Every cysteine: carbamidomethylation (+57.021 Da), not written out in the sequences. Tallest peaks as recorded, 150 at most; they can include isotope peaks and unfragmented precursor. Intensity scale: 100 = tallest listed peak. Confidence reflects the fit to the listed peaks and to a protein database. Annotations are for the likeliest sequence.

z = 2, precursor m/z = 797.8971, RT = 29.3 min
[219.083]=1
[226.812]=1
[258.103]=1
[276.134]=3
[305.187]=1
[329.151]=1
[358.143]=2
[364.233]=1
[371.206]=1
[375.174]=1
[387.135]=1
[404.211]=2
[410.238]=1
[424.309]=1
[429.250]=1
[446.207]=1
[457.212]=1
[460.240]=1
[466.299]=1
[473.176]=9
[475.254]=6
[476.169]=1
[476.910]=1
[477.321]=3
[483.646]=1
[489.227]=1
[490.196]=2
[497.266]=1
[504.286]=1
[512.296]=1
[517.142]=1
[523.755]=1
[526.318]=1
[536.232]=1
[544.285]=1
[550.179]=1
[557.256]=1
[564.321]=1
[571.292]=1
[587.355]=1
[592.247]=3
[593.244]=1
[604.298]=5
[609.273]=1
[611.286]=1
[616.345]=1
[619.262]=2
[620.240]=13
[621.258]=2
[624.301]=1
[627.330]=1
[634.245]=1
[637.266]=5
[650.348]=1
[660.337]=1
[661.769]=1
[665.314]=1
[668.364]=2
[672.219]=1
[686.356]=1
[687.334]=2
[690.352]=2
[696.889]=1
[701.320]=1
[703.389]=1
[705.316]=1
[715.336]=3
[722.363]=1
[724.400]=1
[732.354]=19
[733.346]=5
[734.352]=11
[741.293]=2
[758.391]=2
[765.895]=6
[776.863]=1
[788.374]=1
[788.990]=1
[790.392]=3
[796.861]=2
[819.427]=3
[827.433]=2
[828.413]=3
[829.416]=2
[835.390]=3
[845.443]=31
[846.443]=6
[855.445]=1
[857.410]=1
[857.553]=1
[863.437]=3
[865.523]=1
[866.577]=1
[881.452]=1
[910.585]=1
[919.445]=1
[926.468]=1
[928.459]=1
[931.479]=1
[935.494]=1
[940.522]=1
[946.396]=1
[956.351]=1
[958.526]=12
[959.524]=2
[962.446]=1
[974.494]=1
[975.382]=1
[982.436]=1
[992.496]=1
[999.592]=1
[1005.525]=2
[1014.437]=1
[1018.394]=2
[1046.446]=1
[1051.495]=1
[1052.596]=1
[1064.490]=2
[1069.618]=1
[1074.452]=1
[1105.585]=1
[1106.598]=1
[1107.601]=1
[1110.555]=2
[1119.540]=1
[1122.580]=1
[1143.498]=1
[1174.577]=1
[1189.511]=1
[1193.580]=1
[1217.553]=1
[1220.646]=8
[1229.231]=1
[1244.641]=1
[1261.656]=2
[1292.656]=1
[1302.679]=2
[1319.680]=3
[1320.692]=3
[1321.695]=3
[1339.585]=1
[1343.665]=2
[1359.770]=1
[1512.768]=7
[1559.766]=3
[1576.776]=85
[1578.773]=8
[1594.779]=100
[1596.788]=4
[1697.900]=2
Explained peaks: 358.143 (b3-NH3) | 375.174 (b3) | 404.211 (y3) | 473.176 (b4-NH3) | 475.254 (y4) | 490.196 (b4) | 544.285 (y9-H2O++) | 604.298 (y5) | 609.273 (a5) | 619.262 (b5-H2O) | 620.240 (b5-NH3) | 637.266 (b5) | 660.337 (y11++) | 686.356 (b6-CH4SO) | 715.336 (y6-NH3) | 732.354 (y6) | 765.895 (parent-CH4SO++) | 827.433 (y7-H2O) | 828.413 (y7-NH3) | 829.416 (y7-NH3 isotope) | 845.443 (y7) | 846.443 (y7 isotope) | 863.437 (b7) | 940.522 (y8-H2O) | 958.526 (y8) | 959.524 (y8 isotope) | 1105.585 (y9) | 1106.598 (y9 isotope) | 1107.601 (y9 2nd isotope) | 1302.679 (y11-NH3) | 1319.680 (y11) | 1320.692 (y11 isotope) | 1321.695 (y11 2nd isotope) | 1594.779 (parent)
Best candidate: QM(ox)VN(deam)FILQEAQEK
Confidence in the match: 0.95
PTMs: oxidation on M2 and deamidation on N4; Elemental formula: C69H111N17O24S; Calculated monoisotopic mass: 1593.7709 Da; Precursor error: +5.5 ppm; Bonds covered: 9 of 12; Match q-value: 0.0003; Precursor neutral mass: 1593.780 Da; Order not fixed by the main ion series: Q1-M2, Q11-K13

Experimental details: Sample organism: Phytophthora nicotianae. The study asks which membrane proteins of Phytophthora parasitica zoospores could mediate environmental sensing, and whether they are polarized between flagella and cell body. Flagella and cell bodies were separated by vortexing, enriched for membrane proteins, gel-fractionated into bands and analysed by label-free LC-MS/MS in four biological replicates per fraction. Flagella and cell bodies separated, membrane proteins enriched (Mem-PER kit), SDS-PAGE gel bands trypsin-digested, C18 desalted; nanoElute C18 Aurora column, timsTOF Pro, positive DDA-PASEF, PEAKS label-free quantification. Recorded for this sample: material: zoospore flagella membrane fraction; time: zoospore stage; medium: V8 liquid medium, then 2% water agar for 7 days, zoospores released in water; extract: membrane-enriched (Mem-PER), SDS-PAGE gel band in-gel tryptic digest. Digestion was done with trypsin. The instrument used was timsTOF Pro.